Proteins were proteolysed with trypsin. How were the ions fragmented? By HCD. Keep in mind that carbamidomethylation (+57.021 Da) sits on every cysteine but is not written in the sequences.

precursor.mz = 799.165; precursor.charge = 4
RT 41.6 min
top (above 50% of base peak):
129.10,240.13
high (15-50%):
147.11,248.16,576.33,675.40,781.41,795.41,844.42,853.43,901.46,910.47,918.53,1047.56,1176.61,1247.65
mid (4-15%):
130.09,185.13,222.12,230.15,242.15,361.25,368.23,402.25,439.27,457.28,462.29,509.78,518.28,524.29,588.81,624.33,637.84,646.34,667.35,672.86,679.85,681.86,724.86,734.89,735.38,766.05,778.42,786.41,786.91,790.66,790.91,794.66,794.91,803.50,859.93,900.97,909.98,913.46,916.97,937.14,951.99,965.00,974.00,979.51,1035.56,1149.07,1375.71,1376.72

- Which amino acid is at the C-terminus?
  K, that is, lysine.

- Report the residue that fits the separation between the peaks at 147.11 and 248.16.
  They sit 101.05 apart, and that matches threonine (T) (residue mass 101.05).

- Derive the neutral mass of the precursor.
  Mass (neutral) 3192.631 Da, computed as (m/z − 1.00728) × 4.

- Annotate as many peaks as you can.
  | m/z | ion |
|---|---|
| 147.11 | y1 +K |
| 248.16 | y2 +T |
| 361.25 | y3 +L |
| 462.29 | y4 +T |
| 576.33 | y5 +N |
| 675.40 | y6 +V |
| 803.50 | y7 +K |
| 402.25 | y7^2 |
| 918.53 | y8 +D |
| 1047.56 | y9 +E |
| 524.29 | y9^2 |
| 1176.61 | y10 +E |
| 588.81 | y10^2 |
| 1247.65 | y11 +A |
| 624.33 | y11^2 |
| 1375.71 | y12 +Q |
| 859.93 | y15^2 +DDL |
| 951.99 | y17^2 +AL |
| 766.05 | y20^3 +HQQ |
| 979.51 | y26^3 |
| 734.89 | y26^4 |
| 457.28 | b4 |
| 1035.56 | b9 |
| 518.28 | b9^2 |
| 646.34 | b11^2 +QQ |
| 681.86 | b12^2 +A |
| 853.43 | b15^2 +LDD |
| 909.98 | b16^2 +L |
| 974.00 | b17^2 +Q |
| 129.10 | y1-18 |
| 130.09 | y1-17 |
| 679.85 | y12-17^2 |
| 240.13 | b2-18 |
| 368.23 | b3-18 |
| 439.27 | b4-18 |
| 637.84 | b11-17^2 |
| 672.86 | b12-18^2 |
| 786.91 | b14-18^2 |
| 844.42 | b15-18^2 |
| 900.97 | b16-18^2 |
| 901.46 | b16-17^2 |
| 965.00 | b17-18^2 |
| 230.15 | a2 |
| 794.66 | prec-18^4 |
| 794.91 | prec-17^4 |
| 185.13 | internal AL |
| 242.15 | internal LQ |
| 910.47 | b16^2 13C |
| 1376.72 | y12 13C |

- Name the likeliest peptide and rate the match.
  EKKALQEAHQQALDDLQAEEDKVNTLTK [high]